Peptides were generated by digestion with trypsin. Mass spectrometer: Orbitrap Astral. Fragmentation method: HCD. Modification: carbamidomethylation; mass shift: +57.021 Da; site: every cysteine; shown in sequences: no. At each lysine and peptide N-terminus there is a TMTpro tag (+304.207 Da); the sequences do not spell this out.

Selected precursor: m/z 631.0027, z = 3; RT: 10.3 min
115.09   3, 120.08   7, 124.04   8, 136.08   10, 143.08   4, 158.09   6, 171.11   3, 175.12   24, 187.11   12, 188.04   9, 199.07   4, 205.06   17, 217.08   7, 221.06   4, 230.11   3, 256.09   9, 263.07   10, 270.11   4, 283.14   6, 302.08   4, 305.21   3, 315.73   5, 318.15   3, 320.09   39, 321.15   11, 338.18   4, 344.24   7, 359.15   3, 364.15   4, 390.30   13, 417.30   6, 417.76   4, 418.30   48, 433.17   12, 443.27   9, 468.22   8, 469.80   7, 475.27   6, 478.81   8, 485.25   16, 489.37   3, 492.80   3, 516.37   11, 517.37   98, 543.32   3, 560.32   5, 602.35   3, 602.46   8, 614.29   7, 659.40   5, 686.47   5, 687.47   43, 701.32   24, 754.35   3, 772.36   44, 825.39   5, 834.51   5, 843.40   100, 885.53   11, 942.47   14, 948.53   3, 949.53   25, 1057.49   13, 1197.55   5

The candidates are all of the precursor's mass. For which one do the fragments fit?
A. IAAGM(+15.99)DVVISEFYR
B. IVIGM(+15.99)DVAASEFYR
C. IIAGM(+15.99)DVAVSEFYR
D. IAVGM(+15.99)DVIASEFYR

IVIGM(+15.99)DVAASEFYR (B).

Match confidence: almost certain
Fragment annotation:
115.09	AA-CO internal
120.08	immonium F
136.08	immonium Y
143.08	AA internal
158.09	y1-NH3+
171.11	IG internal
175.12	y1+
199.07	SE-H2O internal
205.06	GM(+15.99) internal
217.08	SE internal
230.11	AAS internal
263.07	M(+15.99)D internal
305.21	whole tag
318.15	IGM(+15.99) internal
320.09	GM(+15.99)D internal
321.15	y2-NH3+
338.18	y2+
359.15	AASE internal
364.15	SEF internal
390.30	a1+
418.30	b1+
433.17	IGM(+15.99)D internal
468.22	y3-NH3+
485.25	y3+
489.37	a2+
517.37	b2+
602.46	a3+
614.29	y4+
687.47	b4+
701.32	y5+
754.35	y6-H2O+
772.36	y6+
825.39	y7-H2O+
834.51	b5+
843.40	y7+
885.53	b6-CH4SO+
942.47	y8+
949.53	b6+
1057.49	y9+
1197.55	y11-CH4SO+